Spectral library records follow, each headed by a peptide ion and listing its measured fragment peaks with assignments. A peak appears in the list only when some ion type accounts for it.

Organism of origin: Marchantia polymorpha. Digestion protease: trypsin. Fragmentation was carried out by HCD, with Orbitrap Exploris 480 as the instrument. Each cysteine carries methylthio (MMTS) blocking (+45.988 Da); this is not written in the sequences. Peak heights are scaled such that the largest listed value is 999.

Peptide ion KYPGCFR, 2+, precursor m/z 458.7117
120.081: 43 = immonium F; 127.086: 26 = int PG-CO; 136.075: 116 = immonium Y; 155.081: 47 = int PG; 158.092: 21 = y1-NH3
175.119: 134 = y1; 274.155: 62 = b2-H2O; 275.140: 30 = b2-NH3; 292.165: 45 = b2; 304.078: 59 = int PGC
305.161: 23 = y2-NH3; 313.132: 146 = y5++; 322.187: 24 = y2; 471.184: 25 = y3; 511.178: 20 = y4-NH3
528.204: 130 = y4; 608.231: 95 = y5-NH3; 625.257: 999 = y5; 771.295: 20 = y6-NH3; 788.320: 173 = y6
Match probability: 99%

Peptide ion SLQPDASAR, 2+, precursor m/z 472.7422
158.092: 19 = y1-NH3; 159.076: 24 = int AS; 173.128: 683 = a2; 175.118: 108 = y1; 201.123: 210 = b2
213.086: 43 = int PD; 246.156: 50 = y2; 284.125: 34 = int PDA; 308.655: 65 = y6++; 333.188: 89 = y3
363.679: 232 = y7-H2O++; 404.224: 374 = y4; 519.251: 116 = y5; 599.278: 55 = y6-NH3; 616.303: 999 = y6
727.337: 124 = y7-NH3; 744.360: 146 = y7
Match probability: 99%

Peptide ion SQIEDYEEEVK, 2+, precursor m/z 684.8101
129.102: 46 = y1-H2O; 130.086: 41 = y1-NH3; 136.075: 60 = immonium Y; 147.113: 82 = y1; 188.103: 60 = a2
198.087: 35 = b2-H2O; 199.071: 115 = b2-NH3; 215.139: 33 = int IE-CO; 216.098: 999 = b2; 243.133: 36 = int IE
246.181: 92 = y2; 259.092: 66 = int EE; 279.096: 26 = int DY; 293.113: 38 = int YE; 329.181: 68 = b3
357.212: 50 = y3-H2O; 358.160: 64 = int IED; 375.223: 64 = y3; 388.134: 53 = int EEE; 408.140: 47 = int EDY
422.155: 33 = int YEE; 504.265: 92 = y4; 537.182: 58 = int EDYE; 551.197: 32 = int YEEE; 633.308: 81 = y5
796.370: 160 = y6; 911.397: 247 = y7; 1022.422: 67 = y8-H2O; 1040.440: 399 = y8; 1153.524: 405 = y9
1264.554: 41 = y10-NH3
Match probability: 99%

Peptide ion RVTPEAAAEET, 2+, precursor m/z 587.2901
120.065: 499 = y1; 143.081: 76 = int AA; 173.092: 88 = int EA-CO; 201.087: 307 = int EA; 231.097: 775 = y2-H2O
241.081: 190 = int EE-H2O; 249.108: 103 = y2; 259.092: 159 = int EE; 327.681: 214 = b6++; 330.128: 65 = int AEE
357.223: 136 = b3; 360.139: 71 = y3-H2O; 363.200: 196 = b7++; 398.720: 45 = b8++; 583.318: 282 = b5
626.360: 58 = a6; 654.356: 644 = b6; 697.397: 330 = a7; 707.384: 46 = b7-H2O; 725.392: 988 = b7
768.434: 473 = a8; 796.429: 865 = b8; 897.477: 467 = a9; 925.471: 999 = b9; 1026.515: 149 = a10
1054.514: 212 = b10
Match probability: 99%

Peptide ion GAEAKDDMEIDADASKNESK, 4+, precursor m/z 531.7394
129.066: 598 = b2; 129.102: 999 = y1-H2O; 130.086: 265 = y1-NH3; 147.113: 416 = y1; 173.092: 127 = y3-H2O++
216.133: 113 = y2-H2O; 234.144: 307 = y2; 302.098: 172 = int DAD; 382.201: 150 = y7++; 439.713: 145 = y8++
475.233: 241 = y9++; 477.230: 250 = y4; 589.287: 265 = y11++; 605.321: 108 = y5; 644.804: 121 = y12-H2O++
687.296: 334 = b7; 692.357: 297 = y6; 763.393: 379 = y7; 801.305: 114 = b8-NH3; 818.332: 101 = b8
878.414: 280 = y8; 949.460: 222 = y9; 1064.485: 428 = y10
Match probability: 99%